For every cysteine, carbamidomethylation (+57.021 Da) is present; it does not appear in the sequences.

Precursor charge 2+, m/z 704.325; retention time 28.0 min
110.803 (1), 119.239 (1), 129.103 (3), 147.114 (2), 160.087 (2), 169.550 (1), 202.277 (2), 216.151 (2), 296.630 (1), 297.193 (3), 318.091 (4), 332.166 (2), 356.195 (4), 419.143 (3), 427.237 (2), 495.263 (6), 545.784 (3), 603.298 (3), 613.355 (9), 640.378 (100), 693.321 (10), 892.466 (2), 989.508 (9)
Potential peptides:
1) SDDTPAKPSSSGMK (strong, 90%)
PTMs: none
Monoisotopic mass: 1406.6348 Da
Matched intensity: 27%
Bond coverage: 6 of 13
Residues the ladder does not order: S1-D2, A6-K7, P8-M13
Fragment annotation: {"693.321": "y7", "989.508": "y10", "495.263": "y10^2", "318.091": "b3", "545.784": "y11^2", "129.103": "y1-H2O", "603.298": "y12^2", "419.143": "b4", "297.193": "int PAK", "892.466": "y9", "147.114": "y1"}

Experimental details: The digestion used trypsin. Ion dissociation was performed by HCD.